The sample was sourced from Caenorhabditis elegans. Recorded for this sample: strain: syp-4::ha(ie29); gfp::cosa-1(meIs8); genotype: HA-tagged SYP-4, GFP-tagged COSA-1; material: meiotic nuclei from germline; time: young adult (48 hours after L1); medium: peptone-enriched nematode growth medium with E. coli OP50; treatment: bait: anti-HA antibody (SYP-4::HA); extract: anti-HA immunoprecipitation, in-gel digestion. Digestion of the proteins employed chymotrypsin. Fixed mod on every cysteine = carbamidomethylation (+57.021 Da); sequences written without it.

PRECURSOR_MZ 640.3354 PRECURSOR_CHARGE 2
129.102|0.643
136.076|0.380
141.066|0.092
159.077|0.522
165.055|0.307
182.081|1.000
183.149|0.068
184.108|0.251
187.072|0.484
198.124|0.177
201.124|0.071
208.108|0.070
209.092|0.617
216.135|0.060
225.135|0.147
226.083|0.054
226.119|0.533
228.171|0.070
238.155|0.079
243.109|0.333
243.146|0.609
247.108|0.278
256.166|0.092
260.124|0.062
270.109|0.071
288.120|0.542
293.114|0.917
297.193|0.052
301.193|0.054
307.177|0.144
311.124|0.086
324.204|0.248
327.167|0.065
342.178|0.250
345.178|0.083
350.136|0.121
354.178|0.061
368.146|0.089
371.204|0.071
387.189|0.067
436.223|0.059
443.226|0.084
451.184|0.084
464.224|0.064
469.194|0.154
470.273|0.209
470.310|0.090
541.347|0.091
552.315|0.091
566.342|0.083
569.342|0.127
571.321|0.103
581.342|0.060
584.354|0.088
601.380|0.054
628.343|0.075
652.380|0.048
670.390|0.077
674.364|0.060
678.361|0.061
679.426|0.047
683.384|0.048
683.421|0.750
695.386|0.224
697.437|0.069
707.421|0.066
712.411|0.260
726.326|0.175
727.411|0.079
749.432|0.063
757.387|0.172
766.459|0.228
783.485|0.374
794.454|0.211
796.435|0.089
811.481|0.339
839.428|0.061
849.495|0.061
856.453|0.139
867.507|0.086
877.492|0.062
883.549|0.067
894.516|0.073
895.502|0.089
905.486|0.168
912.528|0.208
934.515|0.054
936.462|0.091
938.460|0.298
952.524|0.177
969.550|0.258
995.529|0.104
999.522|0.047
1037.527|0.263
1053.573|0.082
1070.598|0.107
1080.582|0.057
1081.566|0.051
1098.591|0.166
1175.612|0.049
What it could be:
* NKVKNQVTGEY | very strong, 99%
Monoisotopic mass: 1278.6568 Da
Error: -0.4 ppm
Share of listed intensity explained: 60%
Bonds covered: 9 of 10
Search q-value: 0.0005
Protein match: Probable aconitate hydratase, mitochondrial (aco-2, P34455)
Protein's organism: Caenorhabditis elegans
Specificity: one end was not made by the enzyme
Order not shown by the fragments: N1-K2
Matched peaks:
immonium Y	136.076
internal TG-H2O	141.066
internal TG	159.077
y1	182.081
internal GE	187.072
internal VT	201.124
b2-H2O	225.135
b2-NH3	226.119
internal KV	228.171
internal NQ	243.109
b2	243.146
internal TGE-H2O	270.109
internal TGE	288.120
y2-H2O	293.114
y2	311.124
b3-H2O	324.204
internal NQV	342.178
y3-H2O	350.136
y3	368.146
internal KNQ	371.204
internal VTGE	387.189
internal NQVT	443.226
y4-H2O	451.184
y4	469.194
internal VKNQ	470.273
b4	470.310
b5-H2O	566.342
b5	584.354
b6-NH3	695.386
b6	712.411
a7	783.485
b7-NH3	794.454
b7	811.481
b8-H2O	894.516
b8-NH3	895.502
b8	912.528
y8	938.460
b9-NH3	952.524
b9	969.550
y9	1037.527
a10	1070.598
b10-H2O	1080.582
b10-NH3	1081.566
b10	1098.591